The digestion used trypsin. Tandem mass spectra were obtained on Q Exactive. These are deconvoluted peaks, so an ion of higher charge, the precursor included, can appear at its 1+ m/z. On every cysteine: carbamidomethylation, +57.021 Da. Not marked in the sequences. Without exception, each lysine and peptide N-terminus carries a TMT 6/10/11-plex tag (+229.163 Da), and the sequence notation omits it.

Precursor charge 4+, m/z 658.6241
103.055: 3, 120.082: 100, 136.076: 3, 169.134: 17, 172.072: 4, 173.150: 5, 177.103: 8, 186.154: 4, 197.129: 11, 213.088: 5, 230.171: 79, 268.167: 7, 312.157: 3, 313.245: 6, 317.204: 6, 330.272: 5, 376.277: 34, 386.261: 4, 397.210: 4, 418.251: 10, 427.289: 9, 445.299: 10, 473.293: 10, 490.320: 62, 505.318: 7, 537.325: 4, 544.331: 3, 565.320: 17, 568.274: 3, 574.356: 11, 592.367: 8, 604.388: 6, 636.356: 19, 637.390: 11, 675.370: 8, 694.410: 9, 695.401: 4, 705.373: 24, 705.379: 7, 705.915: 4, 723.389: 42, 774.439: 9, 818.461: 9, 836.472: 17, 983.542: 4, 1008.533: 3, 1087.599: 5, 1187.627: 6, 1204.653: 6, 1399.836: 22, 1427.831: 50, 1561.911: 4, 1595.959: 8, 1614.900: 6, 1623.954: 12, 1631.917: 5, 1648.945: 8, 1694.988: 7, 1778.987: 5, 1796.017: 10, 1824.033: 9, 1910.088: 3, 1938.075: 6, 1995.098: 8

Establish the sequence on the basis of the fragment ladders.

Precursor (4+) at m/z 658.6241: neutral mass 2630.467 Da.

From a start of water plus a proton (19.018), the y ions read from the C-terminal end:
y1 376.277: +357.259 = K(+229.16)
y2 490.320: +114.043 = N
y3 637.390: +147.070 = F
y4 694.410: +57.020 = G
y? 1008.533: +314.123 = a mass that would fit Q + W
y? 1204.653: +196.120 = a mass that would fit P + V
y? 1561.911: +357.258 = K(+229.16)
y? 1648.945: +87.034 = S
y? 1796.017: +147.072 = F
From the final y ion to the full peptide (MH+): 835.46 = a stretch of undetermined residues

Take a proton (1.007) as the start and read the b series from the N-terminus:
b1 317.204: +316.197 = S with the terminal +229.16
b2 418.251: +101.047 = T
b3 565.320: +147.069 = F
b4 636.356: +71.036 = A
b5 723.389: +87.033 = S
b6 836.472: +113.083 = L/I
b7 983.542: +147.070 = F
b9 1427.831: +444.289 = a mass that would fit K(+229.16) + S
b11 1623.954: +196.123 = a mass that would fit P + V
b12 1694.988: +71.034 = A
b13 1824.033: +129.045 = E
b14 1938.075: +114.042 = N
b15 1995.098: +57.023 = G
Taking water and the last b ion from MH+ leaves 618.37 = a stretch of undetermined residues

These singly charged ions give only part of the sequence: STFASLFSK(196.123 Da)AENGFNK. L stands for leucine or isoleucine, which have the same mass.

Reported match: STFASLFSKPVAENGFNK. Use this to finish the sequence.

PV weighs 196.121, for the gap of 196.123.
Total: 2630.468 Da calculated, 2630.467 Da from the precursor.

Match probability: 99%
Identified fragments:
120.08	immonium F
230.17	intact tag
490.32	y2
1427.83	b9
723.39	b5
376.28	y1
1399.84	a9
636.36	b4
565.32	b3
836.47	b6
169.13	int(PV-CO)
1623.95	b11
574.36	int(FSK-H2O)
197.13	int(PV)
637.39	y3
418.25	b2
1796.02	y12
445.30	int(SK)
473.29	y2-NH3
694.41	y4
1824.03	b13
427.29	int(SK-H2O)
818.46	b6-H2O
1995.10	b15
1648.95	y11
592.37	int(FSK)
1595.96	a11
1694.99	b12
268.17	int(PVA)
705.38	b5-H2O
1204.65	y9
317.20	b1
1187.63	y9-NH3
1938.08	b14
1631.92	y11-NH3
1778.99	y12-NH3
983.54	b7
397.21	int(PVAE)
537.33	a3
1561.91	y10
172.07	int(NG)
1910.09	a14
1008.53	y7
568.27	int(PVAENG)